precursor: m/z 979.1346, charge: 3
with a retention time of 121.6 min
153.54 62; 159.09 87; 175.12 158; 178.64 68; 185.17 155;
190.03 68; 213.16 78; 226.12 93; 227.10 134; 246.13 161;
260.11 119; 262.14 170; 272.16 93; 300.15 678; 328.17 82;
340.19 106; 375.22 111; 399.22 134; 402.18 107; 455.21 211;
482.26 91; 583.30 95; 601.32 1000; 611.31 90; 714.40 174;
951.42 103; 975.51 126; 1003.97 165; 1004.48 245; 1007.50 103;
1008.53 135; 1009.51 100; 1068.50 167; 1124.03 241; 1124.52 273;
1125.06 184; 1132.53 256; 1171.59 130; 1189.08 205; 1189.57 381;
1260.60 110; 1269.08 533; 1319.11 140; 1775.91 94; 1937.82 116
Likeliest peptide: ADIVC(cam)LQEVQNDHFEEFFLPELDK
Confidence: probable, 90%
PTMs: carbamidomethylation on C5
Mass error: +2.5 ppm
Bonds covered: 9 of 23
From protein: Carbon catabolite repressor protein 4 homolog 1 (CCR4-1, Q8W0Z9)
Protein's organism: Arabidopsis thaliana
Observed mass: 2934.382 Da
Residues the ladder does not order: A1-I3, E8-F18, P20-E21, D23-K24
Ions assigned: 185.17: internal IV-CO, 213.16: internal IV, 227.10: internal PE, 260.11: internal VC(cam), 262.14: y(2), 272.16: a(3), 300.15: b(3), 340.19: internal LPE, 375.22: y(3), 399.22: b(4), 402.18: internal C(cam)LQ, 455.21: internal PELD, 583.30: y(5)-H2O, 601.32: y(5), 714.40: y(6), 1068.50: y(17) 2+, 1124.03: y(18)-NH3 2+, 1132.53: y(18) 2+, 1189.08: y(19) 2+, 1269.08: y(20) 2+

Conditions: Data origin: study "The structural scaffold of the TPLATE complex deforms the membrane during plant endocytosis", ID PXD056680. Species sampled: Arabidopsis thaliana. The protein sample was treated with trypsin for digestion.